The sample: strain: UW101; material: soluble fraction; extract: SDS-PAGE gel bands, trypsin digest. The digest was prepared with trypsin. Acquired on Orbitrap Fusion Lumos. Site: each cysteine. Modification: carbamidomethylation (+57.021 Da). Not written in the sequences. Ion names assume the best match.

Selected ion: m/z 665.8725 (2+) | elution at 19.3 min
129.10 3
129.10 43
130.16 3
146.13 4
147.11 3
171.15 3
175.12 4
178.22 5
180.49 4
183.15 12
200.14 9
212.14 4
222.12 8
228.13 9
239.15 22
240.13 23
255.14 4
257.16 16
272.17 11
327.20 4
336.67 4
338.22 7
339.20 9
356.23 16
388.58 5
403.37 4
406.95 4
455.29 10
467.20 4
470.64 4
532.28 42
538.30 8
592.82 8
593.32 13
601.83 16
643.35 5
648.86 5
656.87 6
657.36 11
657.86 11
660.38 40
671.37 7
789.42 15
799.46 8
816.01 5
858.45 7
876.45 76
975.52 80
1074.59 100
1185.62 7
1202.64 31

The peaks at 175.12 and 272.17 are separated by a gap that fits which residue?
gap=97.05; residue=proline (P); residue mass=97.05

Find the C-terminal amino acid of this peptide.
R = arginine.

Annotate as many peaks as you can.
ion	m/z
y1 +R	175.12
y2 +P	272.17
y4 +PY	532.28
y5 +K	660.38
y6 +E	789.42
y7 +S	876.45
y8 +V	975.52
y9 +V	1074.59
y10 +Q	1202.64
y10^2+	601.83
b2 +KQ	257.16
b3 +V	356.23
b4 +V	455.29
b6 +SE	671.37
b7 +K	799.46
y2-NH3	255.14
y5-NH3	643.35
y10-NH3	1185.62
y10-H2O^2+	592.82
y10-NH3^2+	593.32
b2-H2O	239.15
b2-NH3	240.13
b3-H2O	338.22
b3-NH3	339.20
p-H2O^2+	656.87
p-NH3^2+	657.36
internal QV-CO	200.14
internal QV	228.13
internal QVV	327.20
p-NH3^2+ isotope	657.86

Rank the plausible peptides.
KQVVSEKPYPR
Match probability: 0.99
Close rivals: none in contention

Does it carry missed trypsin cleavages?
1 missed, following K1.